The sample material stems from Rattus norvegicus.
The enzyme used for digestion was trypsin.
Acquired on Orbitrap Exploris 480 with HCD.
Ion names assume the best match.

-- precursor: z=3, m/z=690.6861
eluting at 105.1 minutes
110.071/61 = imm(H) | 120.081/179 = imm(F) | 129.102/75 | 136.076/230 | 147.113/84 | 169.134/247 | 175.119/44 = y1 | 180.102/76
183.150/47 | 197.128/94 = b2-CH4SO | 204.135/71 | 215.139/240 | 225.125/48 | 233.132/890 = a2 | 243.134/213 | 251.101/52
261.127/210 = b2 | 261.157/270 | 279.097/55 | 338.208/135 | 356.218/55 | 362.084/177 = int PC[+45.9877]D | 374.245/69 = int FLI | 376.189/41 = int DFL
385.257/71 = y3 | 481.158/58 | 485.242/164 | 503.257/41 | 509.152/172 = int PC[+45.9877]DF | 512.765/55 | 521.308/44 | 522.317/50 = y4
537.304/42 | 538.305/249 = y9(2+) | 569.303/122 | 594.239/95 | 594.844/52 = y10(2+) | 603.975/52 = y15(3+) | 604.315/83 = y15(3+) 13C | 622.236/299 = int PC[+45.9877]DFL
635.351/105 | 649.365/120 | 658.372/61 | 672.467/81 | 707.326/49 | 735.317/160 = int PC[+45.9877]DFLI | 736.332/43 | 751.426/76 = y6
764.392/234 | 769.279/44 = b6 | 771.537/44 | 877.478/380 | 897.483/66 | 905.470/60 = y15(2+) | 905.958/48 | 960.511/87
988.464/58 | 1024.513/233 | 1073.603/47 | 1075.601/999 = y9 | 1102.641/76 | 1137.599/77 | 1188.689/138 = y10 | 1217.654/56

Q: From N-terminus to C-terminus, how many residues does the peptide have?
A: Residue count: 17.

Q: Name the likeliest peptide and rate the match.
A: M[+15.9949]IPC[+45.9877]DFLIPVQTQHPIR (confidence 0.99)
Probable co-eluting peptide: ELLM[+15.9949]LENFIGGK/2 at m/z 690.37, with 147.113 -> y1, 204.135 -> y2, 243.134 -> b2, 261.157 -> y3, 356.218 -> b3, 503.257 -> b4, 521.308 -> y5, 635.351 -> y6, 764.392 -> y7, 877.478 -> y8, 1024.513 -> y9, 1137.599 -> y10